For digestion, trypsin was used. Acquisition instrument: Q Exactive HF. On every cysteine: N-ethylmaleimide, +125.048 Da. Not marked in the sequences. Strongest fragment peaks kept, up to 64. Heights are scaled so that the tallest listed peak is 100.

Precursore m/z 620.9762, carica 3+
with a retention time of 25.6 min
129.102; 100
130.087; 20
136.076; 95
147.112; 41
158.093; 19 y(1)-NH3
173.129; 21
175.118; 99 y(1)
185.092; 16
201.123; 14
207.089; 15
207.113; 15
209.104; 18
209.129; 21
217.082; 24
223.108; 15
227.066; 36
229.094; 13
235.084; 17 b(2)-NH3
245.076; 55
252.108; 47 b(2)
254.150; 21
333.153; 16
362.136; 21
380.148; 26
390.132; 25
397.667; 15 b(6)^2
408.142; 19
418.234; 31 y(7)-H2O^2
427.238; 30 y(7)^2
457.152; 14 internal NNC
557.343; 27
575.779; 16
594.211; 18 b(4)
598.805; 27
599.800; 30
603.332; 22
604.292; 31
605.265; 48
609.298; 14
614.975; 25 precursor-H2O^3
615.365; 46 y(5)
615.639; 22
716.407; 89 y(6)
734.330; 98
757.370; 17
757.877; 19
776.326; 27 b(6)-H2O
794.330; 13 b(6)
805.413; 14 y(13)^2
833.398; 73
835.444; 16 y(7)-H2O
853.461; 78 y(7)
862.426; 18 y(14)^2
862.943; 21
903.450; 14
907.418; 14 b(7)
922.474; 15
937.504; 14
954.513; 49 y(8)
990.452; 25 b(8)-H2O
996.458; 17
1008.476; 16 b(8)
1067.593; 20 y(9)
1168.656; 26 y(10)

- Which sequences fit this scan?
  HNNCVTLTHTNQVVR (confidence 99%)

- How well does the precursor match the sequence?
  The mass error is +0.4 ppm, as the calculated m/z is 620.9760.